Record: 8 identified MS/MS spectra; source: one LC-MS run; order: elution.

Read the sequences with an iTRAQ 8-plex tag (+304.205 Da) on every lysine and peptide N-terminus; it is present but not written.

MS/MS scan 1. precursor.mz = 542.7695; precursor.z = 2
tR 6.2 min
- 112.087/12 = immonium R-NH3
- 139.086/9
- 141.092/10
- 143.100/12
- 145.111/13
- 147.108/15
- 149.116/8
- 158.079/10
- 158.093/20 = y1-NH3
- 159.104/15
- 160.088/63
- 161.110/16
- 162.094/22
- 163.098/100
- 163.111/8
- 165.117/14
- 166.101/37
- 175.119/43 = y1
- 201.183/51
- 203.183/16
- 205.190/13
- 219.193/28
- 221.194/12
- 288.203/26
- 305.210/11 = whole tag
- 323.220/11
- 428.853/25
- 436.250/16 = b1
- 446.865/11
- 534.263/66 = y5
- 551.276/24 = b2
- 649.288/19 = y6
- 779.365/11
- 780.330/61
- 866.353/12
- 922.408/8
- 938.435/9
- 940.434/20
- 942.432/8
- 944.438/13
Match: MDSNTGR
How sure: almost certain
Mods: only the fixed ones | Share of listed intensity explained: 23% | Bonds covered: 3 of 6

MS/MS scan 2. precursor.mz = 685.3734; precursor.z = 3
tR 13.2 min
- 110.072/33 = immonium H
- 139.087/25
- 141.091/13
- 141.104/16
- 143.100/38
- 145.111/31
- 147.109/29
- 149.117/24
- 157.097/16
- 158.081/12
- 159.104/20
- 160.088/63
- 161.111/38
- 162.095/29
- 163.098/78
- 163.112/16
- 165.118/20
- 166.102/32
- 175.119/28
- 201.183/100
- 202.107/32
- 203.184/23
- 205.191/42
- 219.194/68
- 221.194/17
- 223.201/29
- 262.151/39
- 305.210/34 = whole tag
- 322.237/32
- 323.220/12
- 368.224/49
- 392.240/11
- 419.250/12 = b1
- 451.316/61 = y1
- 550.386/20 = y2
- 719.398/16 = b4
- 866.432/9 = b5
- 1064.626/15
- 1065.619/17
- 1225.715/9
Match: NSVNM[Oxidation]PGM[Oxidation]LSHVK
How sure: highly likely
Mods: oxidation on M5 and oxidation on M8 | Share of listed intensity explained: 15% | Bonds covered: 5 of 12

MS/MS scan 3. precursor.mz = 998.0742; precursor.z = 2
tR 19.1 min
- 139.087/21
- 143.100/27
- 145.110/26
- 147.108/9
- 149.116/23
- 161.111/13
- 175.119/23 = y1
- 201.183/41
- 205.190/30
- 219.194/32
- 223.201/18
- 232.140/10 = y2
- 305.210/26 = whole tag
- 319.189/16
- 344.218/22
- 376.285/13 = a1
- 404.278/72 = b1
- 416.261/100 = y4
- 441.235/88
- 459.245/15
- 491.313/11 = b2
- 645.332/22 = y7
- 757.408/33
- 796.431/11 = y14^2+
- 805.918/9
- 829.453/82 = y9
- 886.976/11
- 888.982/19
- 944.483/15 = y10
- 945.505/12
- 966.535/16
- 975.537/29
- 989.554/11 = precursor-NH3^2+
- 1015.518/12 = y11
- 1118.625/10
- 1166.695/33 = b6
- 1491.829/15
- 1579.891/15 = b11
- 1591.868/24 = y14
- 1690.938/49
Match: VSGKADAIGGDALGR
How sure: almost certain
Mods: only the fixed ones | Share of listed intensity explained: 45% | Bonds covered: 9 of 14 | Protein's organism: Acanthochromis polyacanthus

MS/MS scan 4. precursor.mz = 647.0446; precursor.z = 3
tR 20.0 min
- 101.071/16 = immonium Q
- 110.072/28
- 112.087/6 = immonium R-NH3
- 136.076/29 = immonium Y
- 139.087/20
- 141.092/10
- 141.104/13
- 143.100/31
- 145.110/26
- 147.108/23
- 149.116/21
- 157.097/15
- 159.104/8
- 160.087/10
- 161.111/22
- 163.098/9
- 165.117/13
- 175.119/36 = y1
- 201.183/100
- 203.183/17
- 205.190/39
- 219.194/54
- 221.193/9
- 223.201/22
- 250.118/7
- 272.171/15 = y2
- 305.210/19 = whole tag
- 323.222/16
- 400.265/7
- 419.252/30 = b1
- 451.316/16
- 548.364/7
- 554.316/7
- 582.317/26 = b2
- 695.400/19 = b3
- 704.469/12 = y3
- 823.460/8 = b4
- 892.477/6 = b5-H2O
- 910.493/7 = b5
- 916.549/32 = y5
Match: NYLQSLPDKPR
How sure: almost certain
Mods: only the fixed ones | Share of listed intensity explained: 32% | Bonds covered: 9 of 10 | Protein's organism: Acanthochromis polyacanthus

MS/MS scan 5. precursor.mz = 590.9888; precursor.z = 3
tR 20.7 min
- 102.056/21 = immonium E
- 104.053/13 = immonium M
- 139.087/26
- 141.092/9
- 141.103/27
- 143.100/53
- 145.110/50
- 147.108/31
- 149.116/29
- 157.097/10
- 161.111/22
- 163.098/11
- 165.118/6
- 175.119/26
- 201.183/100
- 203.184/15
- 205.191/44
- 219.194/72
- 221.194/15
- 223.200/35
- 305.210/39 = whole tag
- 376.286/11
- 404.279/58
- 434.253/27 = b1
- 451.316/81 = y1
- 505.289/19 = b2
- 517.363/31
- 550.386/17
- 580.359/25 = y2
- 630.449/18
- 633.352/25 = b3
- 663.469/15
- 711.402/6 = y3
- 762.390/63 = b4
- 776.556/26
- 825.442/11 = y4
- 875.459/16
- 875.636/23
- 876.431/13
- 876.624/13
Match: EAQELANMEK
How sure: almost certain
Mods: only the fixed ones | Share of listed intensity explained: 29% | Bonds covered: 8 of 9 | Protein's organism: Acanthochromis polyacanthus

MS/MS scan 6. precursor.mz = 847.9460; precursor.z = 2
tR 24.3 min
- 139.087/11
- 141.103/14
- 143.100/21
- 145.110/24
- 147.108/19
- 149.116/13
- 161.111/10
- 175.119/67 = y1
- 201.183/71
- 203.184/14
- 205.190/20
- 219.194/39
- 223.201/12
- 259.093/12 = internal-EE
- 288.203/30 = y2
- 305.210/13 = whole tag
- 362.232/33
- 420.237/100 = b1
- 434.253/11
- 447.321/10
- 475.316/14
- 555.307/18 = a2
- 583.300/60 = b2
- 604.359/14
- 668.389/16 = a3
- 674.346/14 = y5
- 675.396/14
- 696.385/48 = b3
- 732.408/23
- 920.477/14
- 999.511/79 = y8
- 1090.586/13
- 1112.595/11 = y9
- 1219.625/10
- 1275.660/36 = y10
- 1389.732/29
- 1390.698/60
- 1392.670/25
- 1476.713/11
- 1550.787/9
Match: DYIPVEQEELR
How sure: almost certain
Mods: only the fixed ones | Share of listed intensity explained: 47% | Bonds covered: 6 of 10 | Protein's organism: Acanthochromis polyacanthus
Looks chimeric with: GIEAVGGSLSVASSR (2+, m/z 847.47): b2 475.316, b3 604.359, b4 675.396, y10 920.477, y12 1090.586, y13 1219.625

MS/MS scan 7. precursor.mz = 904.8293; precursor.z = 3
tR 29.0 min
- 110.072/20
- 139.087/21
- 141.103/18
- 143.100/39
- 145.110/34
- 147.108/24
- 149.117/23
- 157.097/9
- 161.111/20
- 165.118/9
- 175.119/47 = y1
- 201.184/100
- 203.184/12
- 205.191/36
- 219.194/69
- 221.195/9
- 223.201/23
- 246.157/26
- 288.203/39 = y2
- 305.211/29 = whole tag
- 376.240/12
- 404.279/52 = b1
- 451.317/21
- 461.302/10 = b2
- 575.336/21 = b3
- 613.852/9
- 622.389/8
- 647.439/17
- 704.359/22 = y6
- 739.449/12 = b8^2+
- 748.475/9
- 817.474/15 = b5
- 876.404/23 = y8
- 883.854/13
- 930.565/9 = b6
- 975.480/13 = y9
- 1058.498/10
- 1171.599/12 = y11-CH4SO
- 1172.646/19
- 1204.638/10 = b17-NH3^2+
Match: VGNIEIKDLM[Oxidation]VGDEASELR
How sure: almost certain
Mods: oxidation on M10 | Share of listed intensity explained: 34% | Bonds covered: 11 of 18

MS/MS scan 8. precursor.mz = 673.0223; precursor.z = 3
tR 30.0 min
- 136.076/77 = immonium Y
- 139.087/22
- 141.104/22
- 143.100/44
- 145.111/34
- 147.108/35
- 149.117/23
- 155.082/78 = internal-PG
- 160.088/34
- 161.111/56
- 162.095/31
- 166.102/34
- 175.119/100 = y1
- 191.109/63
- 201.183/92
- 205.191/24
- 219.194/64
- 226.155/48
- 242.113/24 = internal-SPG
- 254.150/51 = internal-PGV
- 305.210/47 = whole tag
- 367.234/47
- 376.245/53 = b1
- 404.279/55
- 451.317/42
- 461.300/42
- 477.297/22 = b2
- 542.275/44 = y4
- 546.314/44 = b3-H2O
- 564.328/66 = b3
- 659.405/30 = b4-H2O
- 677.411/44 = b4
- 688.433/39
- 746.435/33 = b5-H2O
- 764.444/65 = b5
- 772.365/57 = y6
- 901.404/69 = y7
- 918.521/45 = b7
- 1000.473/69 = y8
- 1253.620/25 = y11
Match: ATSISPGVVETEFGYR
How sure: almost certain
Mods: only the fixed ones | Share of listed intensity explained: 55% | Bonds covered: 11 of 15 | Protein's organism: Acanthochromis polyacanthus

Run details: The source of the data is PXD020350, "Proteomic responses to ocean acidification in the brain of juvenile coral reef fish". Organism of origin: Acanthochromis polyacanthus. Sample conditions: material: whole brain; time: juvenile, 5 weeks old; extract: protein, tryptic peptides, SCX fractionated; mixed channels: control and elevated CO2 (short-term, long-term, inter-generational) for sensitive and tolerant parental phenotypes. Digested with trypsin. Measurements were performed with Q Exactive HF as the instrument.